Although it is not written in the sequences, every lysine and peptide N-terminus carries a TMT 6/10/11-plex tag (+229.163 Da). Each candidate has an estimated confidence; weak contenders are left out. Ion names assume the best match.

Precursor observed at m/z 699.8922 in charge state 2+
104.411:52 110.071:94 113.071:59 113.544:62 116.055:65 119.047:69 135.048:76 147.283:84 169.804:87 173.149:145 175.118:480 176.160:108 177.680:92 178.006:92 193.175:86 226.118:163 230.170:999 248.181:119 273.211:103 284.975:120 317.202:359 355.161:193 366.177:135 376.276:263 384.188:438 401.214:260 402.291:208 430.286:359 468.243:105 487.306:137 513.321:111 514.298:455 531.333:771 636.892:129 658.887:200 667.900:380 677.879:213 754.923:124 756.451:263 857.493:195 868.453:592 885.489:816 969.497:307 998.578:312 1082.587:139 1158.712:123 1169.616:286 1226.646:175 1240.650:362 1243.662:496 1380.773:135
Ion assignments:
175.12: y1 +R
401.21: y3 +PE
514.30: y4 +L
868.45: y7 +PQE
969.50: y8 +T
1082.59: y9 +I
317.20: b1 +S
430.29: b2 +I
531.33: b3 +T
756.45: b5 +PQ
885.49: b6 +E
998.58: b7 +L
384.19: y3-NH3
513.32: b3-H2O
402.29: a2
857.49: a6
226.12: internal-PQ
355.16: internal-PQE
468.24: internal-PQEL
230.17: cleaved tag
Plausible peptides:
#1 SITPQELPER	99%
Mods: only the fixed ones; Molecular formula: C58[13C]4H104N15[15N]O20; Calculated monoisotopic mass: 1397.7717 Da; Error: -1.3 ppm; Bond coverage: 7 of 9; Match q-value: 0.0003; Measured neutral mass: 1397.770 Da

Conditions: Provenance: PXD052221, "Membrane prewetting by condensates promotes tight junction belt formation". Sample species: Canis lupus familiaris. The proteins had been digested by trypsin. Measured on Orbitrap Fusion Lumos.